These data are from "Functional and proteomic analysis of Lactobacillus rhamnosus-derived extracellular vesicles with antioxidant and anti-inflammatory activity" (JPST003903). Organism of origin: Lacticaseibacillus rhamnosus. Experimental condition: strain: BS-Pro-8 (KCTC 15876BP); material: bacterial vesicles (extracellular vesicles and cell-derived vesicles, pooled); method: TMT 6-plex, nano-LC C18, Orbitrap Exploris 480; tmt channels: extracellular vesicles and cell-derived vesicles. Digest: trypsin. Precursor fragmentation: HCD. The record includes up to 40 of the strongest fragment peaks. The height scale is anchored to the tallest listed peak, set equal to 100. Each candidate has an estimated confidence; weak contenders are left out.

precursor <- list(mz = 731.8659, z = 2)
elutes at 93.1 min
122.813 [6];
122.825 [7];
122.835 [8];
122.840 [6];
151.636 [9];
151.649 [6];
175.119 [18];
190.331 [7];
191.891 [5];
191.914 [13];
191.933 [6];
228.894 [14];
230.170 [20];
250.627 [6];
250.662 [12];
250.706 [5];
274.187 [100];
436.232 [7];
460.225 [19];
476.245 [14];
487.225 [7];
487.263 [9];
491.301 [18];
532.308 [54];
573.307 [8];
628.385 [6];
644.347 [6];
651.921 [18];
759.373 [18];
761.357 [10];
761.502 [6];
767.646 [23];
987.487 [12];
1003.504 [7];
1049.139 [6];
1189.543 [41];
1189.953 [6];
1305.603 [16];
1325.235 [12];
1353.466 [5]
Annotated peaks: 175.119 -> y1, 230.170 -> intact tag, 274.187 -> y2, 460.225 -> b2, 476.245 -> y4, 573.307 -> b3, 644.347 -> b4, 759.373 -> b5, 987.487 -> b7, 1003.504 -> y9, 1189.543 -> b9
Possible identities:
  (+229.16)-DDLADLDSDVR	firm
Precursor mass error: +1.5 ppm; Cleavages seen: 7 of 10; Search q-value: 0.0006; Protein: 5-bromo-4-chloroindolyl phosphate hydrolysis family protein (E6L36_08235, A0A508Z3Q0); Measured neutral mass: 1461.717 Da; Order taken from the database: D1-D2, L6-D7, S8-D9